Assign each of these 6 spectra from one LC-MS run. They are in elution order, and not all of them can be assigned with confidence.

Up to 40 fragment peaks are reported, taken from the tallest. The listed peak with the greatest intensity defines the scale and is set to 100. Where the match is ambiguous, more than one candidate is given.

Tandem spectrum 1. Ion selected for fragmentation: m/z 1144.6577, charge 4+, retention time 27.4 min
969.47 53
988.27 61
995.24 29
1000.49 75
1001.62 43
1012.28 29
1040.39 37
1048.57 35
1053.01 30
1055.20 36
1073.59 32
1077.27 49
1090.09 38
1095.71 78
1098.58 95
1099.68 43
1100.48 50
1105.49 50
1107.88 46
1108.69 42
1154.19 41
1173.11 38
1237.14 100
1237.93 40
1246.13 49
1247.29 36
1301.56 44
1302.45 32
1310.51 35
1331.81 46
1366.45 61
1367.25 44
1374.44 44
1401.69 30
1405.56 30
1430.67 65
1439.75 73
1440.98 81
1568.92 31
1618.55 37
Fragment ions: 1100.48 = y9; 1310.51 = y20++; 1568.92 = y24++; 1331.81 = y31+++; 969.47 = b9; 1098.58 = b10 +E; 1107.88 = b19++; 1000.49 = b10-H3PO4; 1246.13 = y19++ or y29+++; 1439.75 = y22++ or b13; 1001.62 = b10-H3PO4 iso1; 1099.68 = b10 iso1
Proposed peptide: S(ph)AAGSEKEEEPEDEEEEEEEEEY(ph)DEEEEEEDDDRPPK at M+1 - uncertain, 45%; alternatively SAAGS(ph)EKEEEPEDEEEEEEEEEY(ph)DEEEEEEDDDRPPK at M+1 - uncertain, 40%; alternatively something else - outside chance, 15%

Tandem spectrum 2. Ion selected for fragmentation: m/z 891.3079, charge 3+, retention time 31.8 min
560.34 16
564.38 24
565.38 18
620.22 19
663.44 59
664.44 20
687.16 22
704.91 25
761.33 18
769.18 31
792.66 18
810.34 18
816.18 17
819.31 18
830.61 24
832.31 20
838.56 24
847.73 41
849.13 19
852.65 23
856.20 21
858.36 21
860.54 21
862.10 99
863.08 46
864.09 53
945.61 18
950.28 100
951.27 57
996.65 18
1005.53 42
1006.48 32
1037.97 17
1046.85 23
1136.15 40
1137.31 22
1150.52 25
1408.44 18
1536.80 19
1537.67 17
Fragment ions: 620.22 = y4; 950.28 = y6 +SY(ph); 1136.15 = y7 +W; 1005.53 = y13++; 564.38 = b4; 663.44 = b5 +V; 1150.52 = b8 +PM(ox)Y(ph); 1408.44 = b10 +EE; 704.91 = b10++; 1536.80 = b11 +Q; 769.18 = b11++; 862.10 = b12++ +W; 664.44 = b5 iso1; 951.27 = y6 iso1; 1137.31 = y7 iso1; 1537.67 = b11 iso1
Proposed peptide: YEDRVPM(ox)Y(ph)EEQWSY(ph)Y(ph)DDK - uncertain, 60%; alternatively Y(ph)EDRVPM(ox)YEEQWSY(ph)Y(ph)DDK - outside chance, 15%; alternatively YEDRVPM(ox)Y(ph)EEQWS(ph)YY(ph)DDK - outside chance, 5%; alternatively something else - outside chance, 20%

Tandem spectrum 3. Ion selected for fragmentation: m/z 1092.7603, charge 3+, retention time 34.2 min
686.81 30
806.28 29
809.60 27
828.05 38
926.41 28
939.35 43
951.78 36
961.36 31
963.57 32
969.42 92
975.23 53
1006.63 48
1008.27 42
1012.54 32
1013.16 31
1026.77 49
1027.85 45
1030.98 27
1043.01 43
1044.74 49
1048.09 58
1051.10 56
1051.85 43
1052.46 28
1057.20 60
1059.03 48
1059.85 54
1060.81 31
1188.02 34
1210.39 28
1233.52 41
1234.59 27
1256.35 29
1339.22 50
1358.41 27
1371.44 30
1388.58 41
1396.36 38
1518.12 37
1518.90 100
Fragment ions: none
Proposed peptide: unidentified

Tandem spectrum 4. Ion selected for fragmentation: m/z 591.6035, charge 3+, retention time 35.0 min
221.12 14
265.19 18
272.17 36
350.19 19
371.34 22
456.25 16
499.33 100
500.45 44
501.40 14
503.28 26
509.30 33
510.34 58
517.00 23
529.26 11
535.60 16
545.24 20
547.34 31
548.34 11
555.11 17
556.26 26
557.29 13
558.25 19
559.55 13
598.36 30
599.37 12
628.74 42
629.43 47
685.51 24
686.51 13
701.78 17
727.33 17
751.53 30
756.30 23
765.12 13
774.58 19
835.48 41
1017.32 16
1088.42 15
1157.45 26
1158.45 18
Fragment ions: 272.17 = y2 +PR; 371.34 = y3 +V; 499.33 = y4 +Q; 598.36 = y5 +V; 685.51 = y6 +S; 558.25 = b5; 1017.32 = b8 +SEY(ph); 509.30 = b8++; 1088.42 = b9 +A; 701.78 = b12++ +SVQ; 751.53 = b13++ +V; 1157.45 = b10-H2O; 628.74 = b11-H2O++; 756.30 = y7 or b7-H2O; 599.37 = y5 iso1; 686.51 = y6 iso1; 1158.45 = b10-H2O iso1
Proposed peptide: PEPSFSEY(ph)ASVQVPR - probable, 90%; alternatively PEPSFS(ph)EYASVQVPR - outside chance, 5%
Modified residues: phosphorylation on Y8 | Share of listed intensity explained: 47%

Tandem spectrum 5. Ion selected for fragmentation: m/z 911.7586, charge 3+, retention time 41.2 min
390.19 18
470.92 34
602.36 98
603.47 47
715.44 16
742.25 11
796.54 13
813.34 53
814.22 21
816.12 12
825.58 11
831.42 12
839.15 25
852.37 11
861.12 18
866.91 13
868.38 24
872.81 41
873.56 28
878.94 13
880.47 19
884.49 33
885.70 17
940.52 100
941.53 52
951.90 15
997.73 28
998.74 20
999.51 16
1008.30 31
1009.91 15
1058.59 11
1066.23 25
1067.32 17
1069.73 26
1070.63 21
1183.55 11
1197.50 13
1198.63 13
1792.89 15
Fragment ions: 390.19 = y4; 602.36 = y6 +PD; 715.44 = y7 +L; 940.52 = y9 +PQ; 470.92 = y9++; 1069.73 = y10 +E; 1198.63 = y11 +E; 868.38 = y16++; 813.34 = b8; 884.49 = b9 +A; 997.73 = b10 +L; 1792.89 = b17; 1009.91 = b19++ +PQ; 1066.23 = b20++ +L; 816.12 = y15-H2O++; 796.54 = b8-NH3; 878.94 = parent-H3PO4+++; 603.47 = y6 iso1; 814.22 = b8 iso1; 941.53 = y9 iso1; 998.74 = b10 iso1; 1070.63 = y10 iso1
Proposed peptide: SGRNDGLLALSS(ph)PDAEEPQLPDGTGR at M+1 - favoured, 70%; alternatively SGRNDGLLALS(ph)SPDAEEPQLPDGTGR at M+1 - outside chance, 15%; alternatively something else - outside chance, 15%

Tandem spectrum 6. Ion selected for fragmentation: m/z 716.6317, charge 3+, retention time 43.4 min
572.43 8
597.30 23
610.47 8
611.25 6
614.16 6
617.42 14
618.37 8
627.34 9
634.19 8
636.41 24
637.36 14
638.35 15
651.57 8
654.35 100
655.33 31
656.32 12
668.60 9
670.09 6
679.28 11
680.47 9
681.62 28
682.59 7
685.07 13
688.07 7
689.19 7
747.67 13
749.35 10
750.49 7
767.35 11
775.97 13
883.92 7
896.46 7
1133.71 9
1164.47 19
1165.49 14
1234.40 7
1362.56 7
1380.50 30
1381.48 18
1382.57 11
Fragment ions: none
Proposed peptide: unassigned

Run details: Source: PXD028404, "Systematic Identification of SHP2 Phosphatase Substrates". Species: Homo sapiens. The study identifies direct substrates of the tyrosine phosphatase SHP2 (PTPN11) by combining three phosphoproteomic experiments in SHP2-knockout HEK293 cells re-expressing wild-type or substrate-trapping (C459S/D425A) SHP2 after EGF stimulation. The experiments are pull-down of the trapping mutant complex, global phosphotyrosine profiling, and an in vitro dephosphorylation assay of vanadate-released trapped substrates. DOK1 pull-downs were used for validation. The sample: strain: HEK293 SHP2 knockout; material: cells; genotype: SHP2 C459S/D425A substrate-trapping mutant; treatment: EGF; extract: SHP2 substrate-trap immunoprecipitation, PolyMAC phosphopeptide enrichment. The protease here was trypsin. Precursors were fragmented using CID; instrument: LTQ Orbitrap Velos. Fragment tolerance: 0.5 m/z.